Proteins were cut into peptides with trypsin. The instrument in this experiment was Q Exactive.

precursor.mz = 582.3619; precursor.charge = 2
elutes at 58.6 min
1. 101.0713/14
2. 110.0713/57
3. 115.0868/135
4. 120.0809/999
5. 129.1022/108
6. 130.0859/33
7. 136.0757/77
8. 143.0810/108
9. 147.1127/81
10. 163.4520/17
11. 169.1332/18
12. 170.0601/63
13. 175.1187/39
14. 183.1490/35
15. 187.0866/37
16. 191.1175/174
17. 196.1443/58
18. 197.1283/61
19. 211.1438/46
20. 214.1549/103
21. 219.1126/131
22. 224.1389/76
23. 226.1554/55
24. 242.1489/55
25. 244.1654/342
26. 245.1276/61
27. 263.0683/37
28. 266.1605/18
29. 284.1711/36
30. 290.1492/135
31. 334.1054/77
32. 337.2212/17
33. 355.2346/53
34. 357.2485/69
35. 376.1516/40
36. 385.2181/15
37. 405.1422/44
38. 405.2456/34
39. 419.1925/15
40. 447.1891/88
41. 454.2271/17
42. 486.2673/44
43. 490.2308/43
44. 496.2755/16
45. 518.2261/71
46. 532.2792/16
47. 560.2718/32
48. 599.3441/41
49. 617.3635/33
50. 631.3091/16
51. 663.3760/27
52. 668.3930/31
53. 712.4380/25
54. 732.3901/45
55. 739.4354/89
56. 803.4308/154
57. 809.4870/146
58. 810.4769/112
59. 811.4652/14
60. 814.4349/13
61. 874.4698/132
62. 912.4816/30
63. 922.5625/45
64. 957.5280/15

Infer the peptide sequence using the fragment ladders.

Precursor m/z 582.3619, charge 2+, neutral mass 1162.709 Da.

y ladder from the C-terminus, baseline water + proton = 19.018:
y1 147.1127: +128.0949 = K
y2 284.1711: +137.0584 = H
y3 385.2181: +101.0470 = T
y4 486.2673: +101.0492 = T
y5 599.3441: +113.0768 = L/I
y6 712.4380: +113.0939 = L/I
y7 809.4870: +97.0490 = P
y8 922.5625: +113.0755 = L/I
Remaining mass between the last y ion and MH+: 241.15 = possibly L/I + Q

b-ion series, N-terminus onward, starting at 1.007 (a proton):
b2 242.1489: +241.1416 = possibly L/I + Q
b3 355.2346: +113.0857 = L/I

Combined: {241.1416}LPLLTTHK. These steps give only the mass of each gap. L = Leu or Ile.

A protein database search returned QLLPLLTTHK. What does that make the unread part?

Gap 241.1416 -> QL (241.143)
The peptide's calculated mass is 1162.707 Da.

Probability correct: 99%
Labelled peaks: 101.0713 = a1, 110.0713 = imm(H), 129.1022 = y1-H2O, 130.0859 = y1-NH3, 147.1127 = y1, 214.1549 = a2, 224.1389 = b2-H2O, 242.1489 = b2, 266.1605 = y2-H2O, 284.1711 = y2, 337.2212 = b3-H2O, 355.2346 = b3, 385.2181 = y3, 405.2456 = y7++, 486.2673 = y4, 599.3441 = y5, 712.4380 = y6, 809.4870 = y7, 922.5625 = y8
Probable second peptide in the scan: AAFAADM(ox)ILPK [z=2] - 143.0810 = b2, 244.1654 = y2, 290.1492 = b3, 357.2485 = y3, 617.3635 = y5, 732.3901 = y6, 803.4308 = y7, 874.4698 = y8